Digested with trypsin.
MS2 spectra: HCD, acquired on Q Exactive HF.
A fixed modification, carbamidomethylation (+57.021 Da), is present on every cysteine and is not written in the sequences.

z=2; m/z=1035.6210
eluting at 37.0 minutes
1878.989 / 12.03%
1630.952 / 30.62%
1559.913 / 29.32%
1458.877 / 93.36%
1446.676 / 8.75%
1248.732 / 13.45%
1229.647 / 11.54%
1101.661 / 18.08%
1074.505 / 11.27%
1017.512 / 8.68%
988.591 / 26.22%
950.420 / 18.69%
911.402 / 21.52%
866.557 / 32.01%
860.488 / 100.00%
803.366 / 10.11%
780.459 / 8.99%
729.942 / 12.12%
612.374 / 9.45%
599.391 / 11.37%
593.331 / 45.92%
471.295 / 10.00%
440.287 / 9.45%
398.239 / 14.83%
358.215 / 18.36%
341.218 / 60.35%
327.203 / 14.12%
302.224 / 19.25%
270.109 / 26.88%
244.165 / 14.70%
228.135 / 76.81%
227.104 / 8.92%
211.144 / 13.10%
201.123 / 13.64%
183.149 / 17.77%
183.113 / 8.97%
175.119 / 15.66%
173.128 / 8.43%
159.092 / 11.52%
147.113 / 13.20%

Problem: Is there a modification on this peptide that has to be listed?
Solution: No, none to report.

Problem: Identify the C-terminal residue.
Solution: Lysine, K.

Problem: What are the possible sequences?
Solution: LNLVATPLFLKPGIPYSVK (near certain, 99%)

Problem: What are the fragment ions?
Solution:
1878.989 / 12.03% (?)
1630.952 / 30.62% (y15)
1559.913 / 29.32% (y14)
1458.877 / 93.36% (y13)
1446.676 / 8.75% (?)
1248.732 / 13.45% (y11)
1229.647 / 11.54% (?)
1101.661 / 18.08% (y10)
1074.505 / 11.27% (?)
1017.512 / 8.68% (?)
988.591 / 26.22% (y9)
950.420 / 18.69% (?)
911.402 / 21.52% (?)
866.557 / 32.01% (?)
860.488 / 100.00% (y8)
803.366 / 10.11% (?)
780.459 / 8.99% (y14++)
729.942 / 12.12% (y13++)
612.374 / 9.45% (b6)
599.391 / 11.37% (internal-PLFLK)
593.331 / 45.92% (y5)
471.295 / 10.00% (internal-PLFL)
440.287 / 9.45% (b4)
398.239 / 14.83% (internal-NLVA)
358.215 / 18.36% (internal-PLF)
341.218 / 60.35% (b3)
327.203 / 14.12% (internal-NLV)
302.224 / 19.25% (?)
270.109 / 26.88% (?)
244.165 / 14.70% (?)
228.135 / 76.81% (b2)
227.104 / 8.92% (?)
211.144 / 13.10% (internal-PL)
201.123 / 13.64% (?)
183.149 / 17.77% (internal-PL-CO)
183.113 / 8.97% (?)
175.119 / 15.66% (?)
173.128 / 8.43% (?)
159.092 / 11.52% (?)
147.113 / 13.20% (y1)

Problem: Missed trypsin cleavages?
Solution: It has none.

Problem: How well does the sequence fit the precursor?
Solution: The expected m/z is 1035.6217, making the error -0.7 ppm.